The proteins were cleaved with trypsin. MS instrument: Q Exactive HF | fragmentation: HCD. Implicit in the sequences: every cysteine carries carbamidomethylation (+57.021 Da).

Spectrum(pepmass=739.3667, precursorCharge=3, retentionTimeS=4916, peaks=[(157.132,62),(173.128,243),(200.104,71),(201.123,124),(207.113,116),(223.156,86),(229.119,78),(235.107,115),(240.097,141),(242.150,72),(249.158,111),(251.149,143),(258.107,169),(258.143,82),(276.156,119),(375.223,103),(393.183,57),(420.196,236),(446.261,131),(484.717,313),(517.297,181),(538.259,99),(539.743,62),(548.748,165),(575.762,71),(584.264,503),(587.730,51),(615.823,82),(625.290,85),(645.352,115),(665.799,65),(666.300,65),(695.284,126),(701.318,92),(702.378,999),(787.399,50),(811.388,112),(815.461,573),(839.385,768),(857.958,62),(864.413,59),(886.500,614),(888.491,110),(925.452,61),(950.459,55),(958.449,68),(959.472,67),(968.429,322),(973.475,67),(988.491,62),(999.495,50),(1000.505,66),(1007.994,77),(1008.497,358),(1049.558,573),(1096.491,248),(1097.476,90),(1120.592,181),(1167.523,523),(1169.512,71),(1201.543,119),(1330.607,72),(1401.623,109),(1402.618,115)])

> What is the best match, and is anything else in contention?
{"HLASESDVEQAYALGQAAVEK": "99%"}

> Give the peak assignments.
internal QA = 200.104, internal VE-28 = 201.123, internal AY-28 = 207.113, a2 = 223.156, internal VE = 229.119, internal AY = 235.107, internal EQ-18 = 240.097, internal ALG = 242.150, b2 = 251.149, internal EQ = 258.107, y2-18 = 258.143, y2 = 276.156, y3 = 375.223, b8(2+) = 420.196, y4 = 446.261, b9(2+) = 484.717, y5 = 517.297, b5 = 538.259, b10-18(2+) = 539.743, b10(2+) = 548.748, b11-17(2+) = 575.762, b11(2+) = 584.264, y12-18(2+) = 615.823, b6 = 625.290, y6 = 645.352, b12(2+) = 665.799, b12(2+) M+1 = 666.300, b13(2+) = 701.318, y7 = 702.378, y15-18(2+) = 787.399, a8 = 811.388, y8 = 815.461, b8 = 839.385, y9 = 886.500, b9 = 968.429, y10 = 1049.558, b10 = 1096.491, y11 = 1120.592, b11 = 1167.523, b12 = 1330.607, b13 = 1401.623, b13 M+1 = 1402.618

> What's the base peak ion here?
For m/z 702.378, the assignment is y7: the last 7 residues (GQAAVEK), charge 1+.

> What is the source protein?
Pyrophosphate--fructose 6-phosphate 1-phosphotransferase (pfp, A0A9E4U2I7, Candidatus Thiodiazotropha), residues 302 to 322.